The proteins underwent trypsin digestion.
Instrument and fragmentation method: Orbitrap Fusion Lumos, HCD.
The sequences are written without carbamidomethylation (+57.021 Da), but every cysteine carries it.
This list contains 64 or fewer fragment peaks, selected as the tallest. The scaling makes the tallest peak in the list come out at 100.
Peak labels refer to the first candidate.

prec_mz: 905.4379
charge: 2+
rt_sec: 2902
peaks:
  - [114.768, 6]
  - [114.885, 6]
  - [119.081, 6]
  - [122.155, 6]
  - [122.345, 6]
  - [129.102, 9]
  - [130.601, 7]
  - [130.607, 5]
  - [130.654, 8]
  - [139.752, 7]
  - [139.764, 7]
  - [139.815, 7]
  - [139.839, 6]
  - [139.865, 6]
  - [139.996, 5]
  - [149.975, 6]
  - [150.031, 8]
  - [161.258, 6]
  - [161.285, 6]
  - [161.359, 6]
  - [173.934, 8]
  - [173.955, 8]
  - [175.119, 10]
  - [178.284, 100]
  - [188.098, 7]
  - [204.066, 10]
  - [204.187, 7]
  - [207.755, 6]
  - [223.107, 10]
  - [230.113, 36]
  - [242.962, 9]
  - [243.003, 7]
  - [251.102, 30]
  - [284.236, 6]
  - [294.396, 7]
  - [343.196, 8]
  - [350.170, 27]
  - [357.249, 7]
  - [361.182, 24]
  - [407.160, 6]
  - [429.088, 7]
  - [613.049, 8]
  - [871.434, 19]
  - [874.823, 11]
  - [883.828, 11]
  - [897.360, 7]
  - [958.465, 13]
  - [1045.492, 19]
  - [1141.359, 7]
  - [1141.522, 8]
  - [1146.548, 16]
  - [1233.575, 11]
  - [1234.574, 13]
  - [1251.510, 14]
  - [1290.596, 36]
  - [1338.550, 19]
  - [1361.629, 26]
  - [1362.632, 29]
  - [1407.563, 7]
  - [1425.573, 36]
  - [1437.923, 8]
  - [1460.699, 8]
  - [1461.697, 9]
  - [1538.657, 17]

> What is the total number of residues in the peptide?
Length: 17 residues.

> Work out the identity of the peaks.
1290.60 -> y12 | 251.10 -> b2 | 1362.63 -> y13+i | 350.17 -> b3 | 1361.63 -> y13 | 871.43 -> y7 | 1045.49 -> y9 | 1146.55 -> y10 | 1234.57 -> y11+i | 958.47 -> y8 | 1233.58 -> y11 | 223.11 -> a2 | 175.12 -> y1 | 1461.70 -> y14+i | 1460.70 -> y14

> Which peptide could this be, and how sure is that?
SYVVAGSTSSPSVSYYR
Estimated confidence: 99%
Runners-up: none found

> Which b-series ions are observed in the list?
b2 and b3.

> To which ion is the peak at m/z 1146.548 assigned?
m/z 1146.548 = y10; the last 10 residues (TSSPSVSYYR), charge 1+.

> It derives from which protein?
Phosphoinositide 3-kinase regulatory subunit 4 (PIK3R4, Q99570), residues 1276 to 1292.

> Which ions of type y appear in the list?
y1, y7, y8, y9, y10, y11, y12, y13 and y14.